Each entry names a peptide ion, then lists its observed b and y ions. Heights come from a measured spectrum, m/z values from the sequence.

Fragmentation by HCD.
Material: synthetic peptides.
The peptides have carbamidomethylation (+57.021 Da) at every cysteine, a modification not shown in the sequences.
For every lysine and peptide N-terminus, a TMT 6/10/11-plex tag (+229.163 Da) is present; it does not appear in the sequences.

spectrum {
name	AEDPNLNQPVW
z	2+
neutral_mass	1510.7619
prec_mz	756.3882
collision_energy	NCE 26
#Ion m/z | I(rel) | label
205.097 | 45 | y1
304.166 | 36 | y2
401.218 | 333 | y3
430.250 | 9 | b2
529.277 | 27 | y4
545.277 | 162 | b3
756.373 | 999 | b5
869.457 | 234 | b6
870.447 | 72 | y7
967.500 | 18 | y8
983.500 | 225 | b7
1111.558 | 900 | b8
1307.679 | 27 | b10
}

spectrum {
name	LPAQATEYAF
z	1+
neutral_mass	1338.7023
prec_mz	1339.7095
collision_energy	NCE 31
#Ion m/z | I(rel) | label
343.254 | 999 | b1
400.187 | 10 | y3
440.307 | 100 | b2
511.344 | 280 | b3
639.403 | 639 | b4
710.440 | 480 | b5
811.488 | 350 | b6
940.530 | 819 | b7
997.463 | 190 | y9
1103.593 | 549 | b8
1174.631 | 310 | b9
}

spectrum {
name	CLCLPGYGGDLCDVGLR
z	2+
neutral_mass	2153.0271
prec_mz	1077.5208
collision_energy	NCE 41
#Ion m/z | I(rel) | label
175.119 | 420 | y1
288.203 | 30 | y2
345.224 | 100 | y3
390.201 | 949 | b1
444.293 | 999 | y4
503.285 | 430 | b2
559.320 | 70 | y5
663.316 | 849 | b3
719.350 | 30 | y6
776.400 | 240 | b4
832.435 | 400 | y7
930.474 | 80 | b6
1004.483 | 30 | y9
1061.504 | 50 | y10
1281.589 | 30 | y12
1378.642 | 170 | y13
}

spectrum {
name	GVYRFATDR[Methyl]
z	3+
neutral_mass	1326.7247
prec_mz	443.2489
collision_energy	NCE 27
#Ion m/z | I(rel) | label
189.135 | 999 | y1
238.627 | 10 | y4 2+
287.192 | 50 | b1
304.162 | 70 | y2
312.161 | 30 | y5 2+
353.216 | 420 | b4 2+
386.260 | 390 | b2
390.212 | 70 | y6 2+
405.209 | 260 | y3
426.750 | 20 | b5 2+
462.269 | 40 | b6 2+
471.743 | 40 | y7 2+
476.246 | 340 | y4
512.792 | 60 | b7 2+
549.323 | 150 | b3
570.306 | 859 | b8 2+
623.315 | 320 | y5
}

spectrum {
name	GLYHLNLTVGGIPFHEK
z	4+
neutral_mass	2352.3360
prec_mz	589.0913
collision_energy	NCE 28
#Ion m/z | I(rel) | label
321.692 | 666 | y3 2+
350.703 | 999 | b4 2+
376.276 | 333 | y1
407.245 | 416 | b5 2+
443.753 | 999 | y5 2+
464.266 | 999 | b6 2+
505.318 | 583 | y2
520.808 | 500 | b7 2+
557.316 | 500 | y8 2+
563.339 | 749 | b3
571.332 | 250 | b8 2+
606.851 | 416 | y9 2+
620.866 | 83 | b9 2+
642.377 | 333 | y3
649.377 | 83 | b10 2+
657.374 | 583 | y10 2+
677.888 | 416 | b11 2+
700.398 | 333 | b4
713.916 | 166 | y11 2+
734.430 | 250 | b12 2+
770.938 | 250 | y12 2+
789.446 | 83 | y4
886.498 | 416 | y5
}

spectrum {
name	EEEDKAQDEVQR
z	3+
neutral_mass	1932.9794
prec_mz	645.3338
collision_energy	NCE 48
#Ion m/z | I(rel) | label
175.119 | 849 | y1
303.178 | 140 | y2
359.213 | 350 | b1
402.246 | 380 | y3
488.255 | 350 | b2
531.289 | 999 | y4
545.295 | 350 | b5 2+
580.814 | 190 | b6 2+
601.838 | 150 | y8 2+
617.298 | 170 | b3
644.843 | 160 | b7 2+
646.315 | 140 | y5
659.352 | 40 | y9 2+
702.356 | 799 | b8 2+
723.873 | 30 | y10 2+
732.325 | 729 | b4
766.878 | 170 | b9 2+
774.374 | 80 | y6
788.394 | 30 | y11 2+
845.411 | 140 | y7
}

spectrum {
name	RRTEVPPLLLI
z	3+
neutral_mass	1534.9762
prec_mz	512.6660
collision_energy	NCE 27
#Ion m/z | I(rel) | label
132.102 | 80 | y1
245.186 | 110 | y2
575.863 | 20 | y10 2+
589.864 | 280 | b8 2+
646.406 | 999 | b9 2+
702.948 | 330 | b10 2+
}

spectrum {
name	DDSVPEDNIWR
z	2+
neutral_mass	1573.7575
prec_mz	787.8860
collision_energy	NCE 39
#Ion m/z | I(rel) | label
175.119 | 769 | y1
345.197 | 420 | b1
361.198 | 140 | y2
460.224 | 819 | b2
547.256 | 739 | b3
588.325 | 999 | y4
646.325 | 869 | b4
703.352 | 170 | y5
743.377 | 20 | b5
872.420 | 60 | b6
929.448 | 330 | y7
987.447 | 240 | b7
1028.516 | 50 | y8
1101.490 | 190 | b8
1115.548 | 260 | y9
1214.574 | 40 | b9
1230.575 | 90 | y10
1400.653 | 30 | b10
}